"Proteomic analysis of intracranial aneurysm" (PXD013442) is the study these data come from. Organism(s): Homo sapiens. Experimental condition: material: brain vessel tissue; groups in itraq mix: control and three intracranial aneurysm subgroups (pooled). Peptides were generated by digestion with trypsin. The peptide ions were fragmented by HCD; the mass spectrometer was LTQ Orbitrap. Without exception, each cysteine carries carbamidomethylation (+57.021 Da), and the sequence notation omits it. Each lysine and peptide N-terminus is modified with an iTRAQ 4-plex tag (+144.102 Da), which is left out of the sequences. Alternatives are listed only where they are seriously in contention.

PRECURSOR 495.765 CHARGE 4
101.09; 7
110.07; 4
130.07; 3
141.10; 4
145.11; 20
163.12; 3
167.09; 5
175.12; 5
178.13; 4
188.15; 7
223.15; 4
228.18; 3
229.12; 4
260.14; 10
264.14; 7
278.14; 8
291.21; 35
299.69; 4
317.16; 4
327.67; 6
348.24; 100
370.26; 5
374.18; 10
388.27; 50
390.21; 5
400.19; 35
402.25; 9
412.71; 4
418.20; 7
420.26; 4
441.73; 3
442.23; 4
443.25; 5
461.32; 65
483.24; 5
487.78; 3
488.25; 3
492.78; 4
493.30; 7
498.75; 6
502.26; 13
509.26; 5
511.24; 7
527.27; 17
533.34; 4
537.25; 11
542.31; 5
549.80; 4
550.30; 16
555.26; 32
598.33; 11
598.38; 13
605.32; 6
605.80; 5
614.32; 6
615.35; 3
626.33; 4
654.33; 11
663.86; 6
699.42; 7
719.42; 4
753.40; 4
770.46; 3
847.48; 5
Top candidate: DGTHVVENVDATHIGK
Estimated confidence: confident
Also possible: none
Mods: only the fixed ones
Share of listed intensity explained: 67%
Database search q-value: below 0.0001
Protein: Coagulation factor XIII A chain (F13A1, P00488)
Position in protein: 448-463
Protein's organism: Homo sapiens
Precursor neutral mass: 1979.031 Da
Residues the ladder does not order: none
Marked peaks: {"y1": 291.21, "y2": 348.24, "y3": 461.32, "y4": 598.38, "y4^2+": 299.69, "y5": 699.42, "y6": 770.46, "y7^2+": 443.25, "y8^2+": 492.78, "y9^2+": 549.80, "y10^2+": 614.32, "y11^2+": 663.86, "b1": 260.14, "b2": 317.16, "b3": 418.20, "b4": 555.26, "b4^2+": 278.14, "b5": 654.33, "b5^2+": 327.67, "b6": 753.40, "b7^2+": 441.73, "b8^2+": 498.75, "b10^2+": 605.80, "y10-H2O^2+": 605.32, "b3-H2O": 400.19, "b4-H2O": 537.25, "a3": 390.21, "a4": 527.27, "a5": 626.33, "internal VE": 229.12, "internal VVEN": 442.23, "H immonium": 110.07, "tag ion": 145.11}